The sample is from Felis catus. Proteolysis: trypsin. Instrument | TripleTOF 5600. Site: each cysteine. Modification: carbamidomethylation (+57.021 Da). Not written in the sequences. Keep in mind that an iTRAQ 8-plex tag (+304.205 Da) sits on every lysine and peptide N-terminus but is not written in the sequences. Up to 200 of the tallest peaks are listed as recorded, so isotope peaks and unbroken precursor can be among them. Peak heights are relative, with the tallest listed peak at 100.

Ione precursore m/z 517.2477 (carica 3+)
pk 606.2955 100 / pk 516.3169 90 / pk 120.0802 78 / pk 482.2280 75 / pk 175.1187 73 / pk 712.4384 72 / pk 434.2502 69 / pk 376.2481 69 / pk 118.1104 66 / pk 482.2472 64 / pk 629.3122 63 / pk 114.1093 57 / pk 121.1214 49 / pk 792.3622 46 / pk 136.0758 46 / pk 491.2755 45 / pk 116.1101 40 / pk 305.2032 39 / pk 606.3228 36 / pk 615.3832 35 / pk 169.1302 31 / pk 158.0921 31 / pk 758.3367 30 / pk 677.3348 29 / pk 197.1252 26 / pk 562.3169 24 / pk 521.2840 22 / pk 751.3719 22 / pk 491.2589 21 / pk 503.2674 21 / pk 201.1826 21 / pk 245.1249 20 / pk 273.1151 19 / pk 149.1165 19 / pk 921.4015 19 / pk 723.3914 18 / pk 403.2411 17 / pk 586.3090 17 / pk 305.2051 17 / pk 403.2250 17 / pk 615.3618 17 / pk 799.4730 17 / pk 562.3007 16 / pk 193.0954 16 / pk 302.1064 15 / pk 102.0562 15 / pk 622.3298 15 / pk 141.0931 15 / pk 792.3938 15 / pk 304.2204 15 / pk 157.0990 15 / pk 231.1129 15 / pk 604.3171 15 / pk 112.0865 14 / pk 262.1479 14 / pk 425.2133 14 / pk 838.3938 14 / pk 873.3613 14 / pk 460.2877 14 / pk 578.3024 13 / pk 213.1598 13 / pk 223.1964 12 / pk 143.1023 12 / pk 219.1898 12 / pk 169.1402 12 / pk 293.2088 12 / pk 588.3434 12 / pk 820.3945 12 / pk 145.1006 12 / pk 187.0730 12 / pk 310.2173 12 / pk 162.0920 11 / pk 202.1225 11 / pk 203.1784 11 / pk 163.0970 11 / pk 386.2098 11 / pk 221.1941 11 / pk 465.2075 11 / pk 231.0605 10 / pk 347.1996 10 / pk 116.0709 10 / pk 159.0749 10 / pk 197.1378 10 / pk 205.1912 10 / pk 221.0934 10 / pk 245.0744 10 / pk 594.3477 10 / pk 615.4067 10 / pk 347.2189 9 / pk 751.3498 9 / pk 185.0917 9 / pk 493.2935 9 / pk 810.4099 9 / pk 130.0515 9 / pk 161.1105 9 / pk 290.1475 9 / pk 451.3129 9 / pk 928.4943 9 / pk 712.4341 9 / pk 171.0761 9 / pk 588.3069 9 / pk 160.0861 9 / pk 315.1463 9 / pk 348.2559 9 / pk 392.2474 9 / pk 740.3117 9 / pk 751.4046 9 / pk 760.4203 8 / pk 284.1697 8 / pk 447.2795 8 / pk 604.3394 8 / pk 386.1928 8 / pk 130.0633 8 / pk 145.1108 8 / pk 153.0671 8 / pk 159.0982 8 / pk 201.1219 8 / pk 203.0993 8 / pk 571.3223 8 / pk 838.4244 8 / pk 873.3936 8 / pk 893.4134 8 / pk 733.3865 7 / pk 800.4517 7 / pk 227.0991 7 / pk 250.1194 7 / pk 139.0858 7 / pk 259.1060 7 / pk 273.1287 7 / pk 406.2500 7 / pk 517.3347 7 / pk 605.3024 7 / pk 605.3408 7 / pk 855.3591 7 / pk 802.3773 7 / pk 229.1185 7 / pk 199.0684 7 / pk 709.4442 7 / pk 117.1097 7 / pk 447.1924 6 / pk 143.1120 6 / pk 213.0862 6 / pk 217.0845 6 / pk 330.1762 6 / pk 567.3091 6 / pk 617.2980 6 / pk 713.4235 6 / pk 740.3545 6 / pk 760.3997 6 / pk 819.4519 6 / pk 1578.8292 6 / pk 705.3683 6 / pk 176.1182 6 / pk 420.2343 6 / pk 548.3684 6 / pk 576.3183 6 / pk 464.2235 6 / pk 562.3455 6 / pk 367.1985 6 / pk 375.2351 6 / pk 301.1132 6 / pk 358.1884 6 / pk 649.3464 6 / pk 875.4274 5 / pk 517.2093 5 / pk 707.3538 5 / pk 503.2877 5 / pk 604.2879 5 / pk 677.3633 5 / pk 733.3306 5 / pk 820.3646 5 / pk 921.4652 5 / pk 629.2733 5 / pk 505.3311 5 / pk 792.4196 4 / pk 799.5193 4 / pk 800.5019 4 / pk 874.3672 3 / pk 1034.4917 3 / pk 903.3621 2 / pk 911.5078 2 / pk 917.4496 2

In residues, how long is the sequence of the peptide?
The peptide is 11 residues long.

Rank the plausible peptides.
1. ADDADEFGYSR (prob. 0.99)

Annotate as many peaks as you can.
606.2955 = b3, 482.2280 = y4, 175.1187 = y1, 376.2481 = b1, 118.1104 = tag reporter, 629.3122 = y5, 114.1093 = tag reporter, 121.1214 = tag reporter, 792.3622 = b5, 136.0758 = Imm-Y, 491.2755 = b2, 116.1101 = tag reporter, 158.0921 = y1-NH3, 758.3367 = y6, 677.3348 = b4, 245.1249 = y2-NH3, 921.4015 = b6, 112.0865 = Imm-R-NH3, 262.1479 = y2, 425.2133 = y3, 873.3613 = y7, 578.3024 = a3, 465.2075 = y4-NH3, 348.2559 = a1, 893.4134 = a6, 855.3591 = y7-H2O, 117.1097 = tag reporter, 464.2235 = y4-H2O, 874.3672 = y7 13C